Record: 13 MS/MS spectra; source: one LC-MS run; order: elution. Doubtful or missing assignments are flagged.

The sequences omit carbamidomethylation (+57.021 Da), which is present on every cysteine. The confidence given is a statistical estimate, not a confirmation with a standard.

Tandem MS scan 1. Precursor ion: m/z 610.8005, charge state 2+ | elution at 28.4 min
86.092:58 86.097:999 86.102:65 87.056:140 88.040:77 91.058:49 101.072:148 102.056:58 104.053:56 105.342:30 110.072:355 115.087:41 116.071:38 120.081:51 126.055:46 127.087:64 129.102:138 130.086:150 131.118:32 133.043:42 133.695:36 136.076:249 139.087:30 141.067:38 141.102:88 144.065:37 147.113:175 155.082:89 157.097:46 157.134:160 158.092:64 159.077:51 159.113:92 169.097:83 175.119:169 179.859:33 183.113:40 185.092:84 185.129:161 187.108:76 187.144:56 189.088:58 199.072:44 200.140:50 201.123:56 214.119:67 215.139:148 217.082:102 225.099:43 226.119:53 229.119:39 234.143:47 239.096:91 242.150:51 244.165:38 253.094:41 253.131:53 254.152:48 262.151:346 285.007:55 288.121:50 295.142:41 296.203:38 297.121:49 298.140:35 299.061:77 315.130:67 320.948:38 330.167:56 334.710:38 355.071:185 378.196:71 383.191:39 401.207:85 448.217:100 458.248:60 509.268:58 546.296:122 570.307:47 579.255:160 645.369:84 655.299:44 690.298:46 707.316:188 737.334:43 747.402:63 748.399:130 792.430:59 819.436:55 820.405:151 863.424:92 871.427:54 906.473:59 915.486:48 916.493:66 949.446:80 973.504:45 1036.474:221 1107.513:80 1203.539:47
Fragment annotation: y1 175.12, y2 262.15, y4 448.22, y5 579.26, y6 707.32, y7 820.41, y8 949.45, y9 1036.47, y10 1107.51, b2 185.13, b4 401.21, y1-NH3 158.09, y6-NH3 690.30, b3-H2O 254.15, b4-H2O 383.19, a2 157.13, a3 244.17, ASE internal 288.12, SEL internal 330.17, imm. L/I 86.10, imm. D 88.04, imm. Q 101.07, imm. E 102.06, imm. M 104.05
What it could be:
  LASELQMADSR - 99%

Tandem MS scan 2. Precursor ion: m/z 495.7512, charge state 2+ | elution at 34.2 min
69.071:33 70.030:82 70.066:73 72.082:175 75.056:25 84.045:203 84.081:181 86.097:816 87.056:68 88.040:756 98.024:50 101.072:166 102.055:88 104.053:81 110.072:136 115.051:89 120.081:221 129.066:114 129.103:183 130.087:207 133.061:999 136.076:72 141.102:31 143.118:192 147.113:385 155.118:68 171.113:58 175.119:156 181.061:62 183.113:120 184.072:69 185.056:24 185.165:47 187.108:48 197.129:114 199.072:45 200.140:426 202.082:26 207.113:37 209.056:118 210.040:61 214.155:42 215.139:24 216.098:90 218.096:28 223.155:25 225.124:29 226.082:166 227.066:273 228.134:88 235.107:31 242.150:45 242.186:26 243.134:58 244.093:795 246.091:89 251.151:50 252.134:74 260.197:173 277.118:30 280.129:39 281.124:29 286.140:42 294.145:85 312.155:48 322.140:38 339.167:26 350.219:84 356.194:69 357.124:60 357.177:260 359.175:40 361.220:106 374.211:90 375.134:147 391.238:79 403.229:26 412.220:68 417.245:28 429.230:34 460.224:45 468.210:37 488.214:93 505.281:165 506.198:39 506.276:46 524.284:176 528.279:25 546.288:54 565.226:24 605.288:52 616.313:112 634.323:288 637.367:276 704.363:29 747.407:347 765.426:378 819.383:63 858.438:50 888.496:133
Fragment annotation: y1 147.11, y2 260.20, y3 391.24, y4 505.28, y5 634.32, y6 747.41, y6^2+ 374.21, b2 244.09, b3 357.18, y1-H2O 129.10, y1-NH3 130.09, y2-H2O 242.19, y5-H2O 616.31, y7-NH3 858.44, y7-H2O^2+ 429.23, b2-H2O 226.08, b2-NH3 227.07, b3-H2O 339.17, b4-H2O 468.21, a1 88.04, a2 216.10, QI-CO internal 214.16, IE-CO internal 215.14, NM-CO internal 218.10, IE-H2O internal 225.12, QI internal 242.15, IE internal 243.13, NM internal 246.09, ENM-H2O internal 357.12, NMI internal 359.18, ENM internal 375.13, IENM internal 488.21, imm. E-H2O 84.05, imm. K-NH3 84.08, imm. L/I 86.10, imm. N 87.06, imm. Q 101.07, imm. E 102.06, imm. M 104.05
What it could be:
  DQIENMIK - 99%

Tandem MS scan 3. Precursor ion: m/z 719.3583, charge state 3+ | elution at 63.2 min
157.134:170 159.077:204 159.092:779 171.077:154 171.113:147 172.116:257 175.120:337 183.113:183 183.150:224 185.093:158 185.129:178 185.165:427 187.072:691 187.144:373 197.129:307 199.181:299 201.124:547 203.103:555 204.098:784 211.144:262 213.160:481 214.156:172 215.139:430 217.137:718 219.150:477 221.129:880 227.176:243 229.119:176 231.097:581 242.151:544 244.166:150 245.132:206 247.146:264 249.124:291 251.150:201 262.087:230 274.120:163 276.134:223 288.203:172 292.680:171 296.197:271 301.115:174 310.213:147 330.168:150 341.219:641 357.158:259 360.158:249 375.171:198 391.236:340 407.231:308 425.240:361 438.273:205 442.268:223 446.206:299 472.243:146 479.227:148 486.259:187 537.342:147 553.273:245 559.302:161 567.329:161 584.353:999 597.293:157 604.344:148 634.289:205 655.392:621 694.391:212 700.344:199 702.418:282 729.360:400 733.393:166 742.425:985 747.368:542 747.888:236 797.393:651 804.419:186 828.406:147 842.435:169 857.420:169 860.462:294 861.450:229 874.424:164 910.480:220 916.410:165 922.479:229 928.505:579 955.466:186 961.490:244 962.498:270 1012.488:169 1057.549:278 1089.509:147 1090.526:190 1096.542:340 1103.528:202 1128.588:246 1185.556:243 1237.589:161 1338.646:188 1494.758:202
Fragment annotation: y7 828.41, y10 1185.56, y13 1494.76, y13^2+ 747.89, b2 231.10, b3 330.17, a2 203.10
What it could be:
  TEVGSSTPLVDEIMQHADVK - 90%

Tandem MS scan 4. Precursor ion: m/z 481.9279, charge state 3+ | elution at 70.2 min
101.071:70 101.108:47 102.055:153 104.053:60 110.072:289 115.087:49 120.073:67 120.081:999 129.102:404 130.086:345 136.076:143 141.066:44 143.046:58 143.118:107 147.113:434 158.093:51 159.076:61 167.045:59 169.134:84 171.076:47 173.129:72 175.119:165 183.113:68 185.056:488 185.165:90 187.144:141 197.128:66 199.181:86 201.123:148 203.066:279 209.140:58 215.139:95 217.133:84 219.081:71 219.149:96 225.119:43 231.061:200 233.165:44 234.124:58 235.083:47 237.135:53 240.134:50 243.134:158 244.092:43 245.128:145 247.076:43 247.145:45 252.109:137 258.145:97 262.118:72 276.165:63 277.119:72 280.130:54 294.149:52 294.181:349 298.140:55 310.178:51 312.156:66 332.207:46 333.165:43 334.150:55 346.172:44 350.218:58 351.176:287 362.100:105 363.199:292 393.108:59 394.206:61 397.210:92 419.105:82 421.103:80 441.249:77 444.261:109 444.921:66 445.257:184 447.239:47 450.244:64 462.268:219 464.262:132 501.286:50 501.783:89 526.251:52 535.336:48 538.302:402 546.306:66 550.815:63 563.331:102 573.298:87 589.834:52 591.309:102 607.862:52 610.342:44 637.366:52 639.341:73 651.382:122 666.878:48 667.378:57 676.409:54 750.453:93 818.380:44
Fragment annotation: y1 147.11, y2 294.18, y3 441.25, y4 538.30, y5 651.38, y6 750.45, y7^2+ 444.26, y8^2+ 501.29, y9^2+ 550.82, b2 231.06, y1-H2O 129.10, y1-NH3 130.09, a2 203.07, HVI internal 350.22, VNH internal 351.18, VNHV internal 450.24, IVNH internal 464.26, imm. K 101.11, imm. H 110.07, imm. F 120.08
What it could be:
  DDIVNHVIPFFK - 99%

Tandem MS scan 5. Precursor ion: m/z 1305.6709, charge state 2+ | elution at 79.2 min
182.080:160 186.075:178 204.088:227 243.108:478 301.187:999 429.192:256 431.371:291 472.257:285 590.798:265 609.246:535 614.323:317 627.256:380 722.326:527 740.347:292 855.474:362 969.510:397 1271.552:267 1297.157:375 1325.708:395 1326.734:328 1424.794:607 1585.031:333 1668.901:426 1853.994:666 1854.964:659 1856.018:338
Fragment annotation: y3 301.19, y5 472.26, y7 614.32, y9 855.47, y10 969.51, y14 1325.71, y15 1424.79, y20 1853.99, b2 243.11, b3 429.19, b5-NH3 627.26, b6-NH3 740.35, precursor-NH3^2+ 1297.16
What it could be:
  QNWNTIADGSVVTAAINQLAAGNPGK - 90%

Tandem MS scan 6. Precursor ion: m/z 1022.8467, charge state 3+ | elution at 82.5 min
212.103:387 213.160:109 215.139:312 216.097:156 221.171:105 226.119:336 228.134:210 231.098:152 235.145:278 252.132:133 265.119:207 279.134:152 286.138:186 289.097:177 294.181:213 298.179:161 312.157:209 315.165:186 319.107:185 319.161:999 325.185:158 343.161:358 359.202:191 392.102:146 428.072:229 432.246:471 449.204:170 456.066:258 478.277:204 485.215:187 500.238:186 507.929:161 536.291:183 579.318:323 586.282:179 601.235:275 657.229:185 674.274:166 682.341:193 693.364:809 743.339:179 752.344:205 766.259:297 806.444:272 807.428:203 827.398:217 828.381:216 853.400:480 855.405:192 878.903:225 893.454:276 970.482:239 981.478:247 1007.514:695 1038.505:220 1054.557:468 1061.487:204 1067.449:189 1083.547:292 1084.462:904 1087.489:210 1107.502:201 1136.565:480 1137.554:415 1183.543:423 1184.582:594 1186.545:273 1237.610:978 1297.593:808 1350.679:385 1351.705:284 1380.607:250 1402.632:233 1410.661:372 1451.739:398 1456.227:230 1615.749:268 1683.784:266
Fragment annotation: y3 319.16, y4 432.25, y5 579.32, y6 693.36, y7 806.44, y9 1007.51, y10 1136.57, y11 1237.61, y12 1350.68, y13 1451.74, b9 970.48, b10 1083.55, b11 1184.58, b15 1615.75, y21-NH3^2+ 1137.55, DIG internal 286.14, NSI internal 315.17, TCG internal 319.11
What it could be:
  GVYVEDIGHLTCGTLTLTENSINFIGDK - 90%

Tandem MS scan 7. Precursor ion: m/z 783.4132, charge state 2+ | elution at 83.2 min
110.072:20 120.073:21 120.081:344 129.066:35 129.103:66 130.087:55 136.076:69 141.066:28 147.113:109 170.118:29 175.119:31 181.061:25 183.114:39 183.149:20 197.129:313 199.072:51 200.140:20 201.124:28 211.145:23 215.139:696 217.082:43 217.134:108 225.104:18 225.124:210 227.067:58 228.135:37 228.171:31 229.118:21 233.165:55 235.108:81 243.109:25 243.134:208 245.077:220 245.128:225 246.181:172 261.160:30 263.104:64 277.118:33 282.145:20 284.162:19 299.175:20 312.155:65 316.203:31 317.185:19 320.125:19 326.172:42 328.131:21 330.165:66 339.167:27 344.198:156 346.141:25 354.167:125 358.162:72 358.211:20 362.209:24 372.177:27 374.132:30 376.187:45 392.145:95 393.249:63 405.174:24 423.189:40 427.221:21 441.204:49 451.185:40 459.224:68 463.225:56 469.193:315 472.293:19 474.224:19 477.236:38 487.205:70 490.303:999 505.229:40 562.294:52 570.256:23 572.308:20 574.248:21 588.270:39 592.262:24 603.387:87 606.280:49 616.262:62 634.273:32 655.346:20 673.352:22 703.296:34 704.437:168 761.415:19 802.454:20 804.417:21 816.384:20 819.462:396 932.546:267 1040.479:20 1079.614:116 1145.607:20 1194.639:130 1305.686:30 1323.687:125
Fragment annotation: y1 147.11, y2 246.18, y3 393.25, y4 490.30, y5 603.39, y6 704.44, y7 819.46, y8 932.55, y9 1079.61, y10 1194.64, y11 1323.69, b2 243.13, b3 372.18, b4 487.21, b5 634.27, y1-H2O 129.10, y1-NH3 130.09, y2-H2O 228.17, y4-H2O 472.29, b2-H2O 225.12, b3-H2O 354.17, b4-H2O 469.19, b5-H2O 616.26, a2 215.14, a5 606.28, LP-CO internal 183.15, DT-H2O internal 199.07, ID-CO internal 201.12, LP internal 211.15, DT internal 217.08, PF-CO internal 217.13, ED-H2O internal 227.07, ID internal 229.12, FI-CO internal 233.17, DF-CO internal 235.11, ED internal 245.08, PF internal 245.13, FI internal 261.16, DF internal 263.10, IDT-H2O internal 312.16, IDT internal 330.17, PFV internal 344.20, LED internal 358.16, LPF internal 358.21, EDF-H2O internal 374.13, DFI internal 376.19, EDF internal 392.15, DTLP internal 427.22, FIDT internal 477.24, LEDF internal 505.23, imm. F 120.08
What it could be:
  ELEDFIDTLPFVK - 99%

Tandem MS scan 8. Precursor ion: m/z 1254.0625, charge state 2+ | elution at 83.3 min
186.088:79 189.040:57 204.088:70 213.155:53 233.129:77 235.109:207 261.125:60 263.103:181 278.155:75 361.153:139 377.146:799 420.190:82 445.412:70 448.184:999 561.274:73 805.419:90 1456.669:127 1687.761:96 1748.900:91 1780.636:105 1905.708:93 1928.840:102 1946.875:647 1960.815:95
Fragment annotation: y2 278.16, y7 805.42, y12 1456.67, y16 1946.88, b2 263.10, b3 377.15, b4 448.18, b5 561.27, y2-NH3 261.13, y16-H2O 1928.84, a2 235.11, a4 420.19, NA internal 186.09
What it could be:
  DFNAIPYTETEEYEALLDDMK - 90%

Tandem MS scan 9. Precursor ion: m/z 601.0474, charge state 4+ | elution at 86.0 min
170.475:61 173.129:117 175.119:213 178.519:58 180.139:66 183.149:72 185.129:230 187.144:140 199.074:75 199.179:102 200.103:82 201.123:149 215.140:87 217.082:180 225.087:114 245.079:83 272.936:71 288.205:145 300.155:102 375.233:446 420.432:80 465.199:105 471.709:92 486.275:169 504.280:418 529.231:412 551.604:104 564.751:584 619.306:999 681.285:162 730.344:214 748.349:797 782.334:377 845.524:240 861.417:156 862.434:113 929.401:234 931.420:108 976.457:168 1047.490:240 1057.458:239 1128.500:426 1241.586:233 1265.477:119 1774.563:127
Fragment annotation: y1 175.12, y2 288.21, y3 375.23, y4 504.28, y5 619.31, y6 748.35, y8 976.46, y9 1047.49, b2 185.13, b6 681.29, b7 782.33, b8 929.40, b8^2+ 465.20, b9 1057.46, b9^2+ 529.23, b10 1128.50, b10^2+ 564.75, b11 1241.59, y4-H2O 486.28, y6-H2O 730.34, SL-CO internal 173.13, QA internal 200.10, SL internal 201.12, DT internal 217.08, ED internal 245.08, LAD internal 300.16
What it could be:
  LAEHDDTFQALLADIEDESLR - 99%

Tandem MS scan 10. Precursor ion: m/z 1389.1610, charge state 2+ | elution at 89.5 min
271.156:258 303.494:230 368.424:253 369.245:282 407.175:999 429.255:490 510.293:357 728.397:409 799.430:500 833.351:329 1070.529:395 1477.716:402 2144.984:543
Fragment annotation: y4 510.29, y6 728.40, y7 799.43, y21 2144.98, b3 407.18
What it could be:
  VFCLLGDGESAEGSVWEAAAFASIYK - 60%

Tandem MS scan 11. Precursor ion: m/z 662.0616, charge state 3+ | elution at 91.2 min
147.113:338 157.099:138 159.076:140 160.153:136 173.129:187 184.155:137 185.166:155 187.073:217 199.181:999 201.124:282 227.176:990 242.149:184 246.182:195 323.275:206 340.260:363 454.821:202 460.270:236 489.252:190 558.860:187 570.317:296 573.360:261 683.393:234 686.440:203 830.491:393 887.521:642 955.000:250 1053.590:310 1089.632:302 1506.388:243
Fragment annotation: y1 147.11, y2 246.18, y3^2+ 173.13, y4 460.27, y5 573.36, y6 686.44, y8 830.49, y9 887.52, y11 1089.63, b2 227.18, b3 340.26, a2 199.18, TG internal 159.08, VT internal 201.12
What it could be:
  LILIEDVVTTGGSILDVVK - 99%

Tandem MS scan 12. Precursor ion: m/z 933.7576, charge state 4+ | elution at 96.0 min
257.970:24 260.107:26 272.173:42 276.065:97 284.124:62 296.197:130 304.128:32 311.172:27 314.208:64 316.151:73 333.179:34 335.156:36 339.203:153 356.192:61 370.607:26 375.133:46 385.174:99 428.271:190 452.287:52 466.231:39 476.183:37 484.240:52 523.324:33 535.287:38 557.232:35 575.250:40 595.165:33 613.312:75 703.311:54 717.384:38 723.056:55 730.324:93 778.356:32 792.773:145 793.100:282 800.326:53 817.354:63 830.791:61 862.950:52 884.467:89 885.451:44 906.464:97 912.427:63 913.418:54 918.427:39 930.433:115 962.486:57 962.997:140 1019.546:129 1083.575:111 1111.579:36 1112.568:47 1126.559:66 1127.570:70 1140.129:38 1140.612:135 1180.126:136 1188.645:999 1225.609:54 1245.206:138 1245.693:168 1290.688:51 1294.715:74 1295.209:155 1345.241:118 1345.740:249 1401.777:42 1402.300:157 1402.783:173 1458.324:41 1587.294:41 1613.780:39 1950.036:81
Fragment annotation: y2 272.17, y3 428.27, y8 884.47, y10 1111.58, y15^2+ 862.95, y16^2+ 906.46, y17^2+ 963.00, y18^2+ 1019.55, y19^2+ 1083.58, y20^2+ 1140.13, y21^2+ 1188.65, y21^3+ 792.77, y22^2+ 1245.21, y23^2+ 1294.72, y24^2+ 1345.24, y25^2+ 1401.78, y26^2+ 1458.32, b3 316.15, b4 476.18, b5 575.25, b6 703.31, b7 817.35, b8 930.43, y21-NH3^2+ 1180.13, b5-H2O 557.23, b7-NH3 800.33, b8-H2O 912.43, b8-NH3 913.42, b10-H2O 1126.56, b11-H2O 1225.61, CV internal 260.11, DC internal 276.07, LTV-H2O internal 296.20, LTV internal 314.21, PLQ internal 339.20, QNI internal 356.19, VDC internal 375.13, IPLQ internal 452.29, y21^3+ M+1 793.10, b10-H2O M+1 1127.57, y23^2+ M+1 1295.21, y24^2+ M+1 1345.74
What it could be:
  TVDCVQNILTVIPLQLLSYHIAELNGANVDRPR - 99%

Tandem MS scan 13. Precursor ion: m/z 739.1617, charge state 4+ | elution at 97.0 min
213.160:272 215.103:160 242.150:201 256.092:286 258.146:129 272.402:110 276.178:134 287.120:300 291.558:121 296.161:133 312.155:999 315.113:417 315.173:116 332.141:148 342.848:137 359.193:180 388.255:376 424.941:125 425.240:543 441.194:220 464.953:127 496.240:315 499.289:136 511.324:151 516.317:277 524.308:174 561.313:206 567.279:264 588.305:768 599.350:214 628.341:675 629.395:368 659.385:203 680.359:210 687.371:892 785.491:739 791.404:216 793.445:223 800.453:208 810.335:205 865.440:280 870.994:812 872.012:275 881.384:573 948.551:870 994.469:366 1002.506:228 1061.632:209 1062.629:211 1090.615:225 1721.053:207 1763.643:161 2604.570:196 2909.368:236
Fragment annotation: y3 388.26, y4 516.32, y5 629.40, y7 785.49, y8 948.55, y9 1061.63, y16^2+ 870.99, b2 213.16, b5 524.31, b7 800.45, y2-NH3 258.15, y4-NH3 499.29, PPT internal 296.16, PVD internal 312.16, PGC internal 315.11, IPVD internal 425.24, PPTAE internal 496.24, PPTAEA internal 567.28, PVDIY internal 588.31, PVDIYV internal 687.37, y9 M+1 1062.63
What it could be:
  VIPVDIYVPGCPPTAEALLYGVLQLQK - 90%

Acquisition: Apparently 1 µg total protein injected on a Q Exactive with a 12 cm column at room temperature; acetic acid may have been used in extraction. Proteins were digested with trypsin. How were the ions fragmented? By HCD.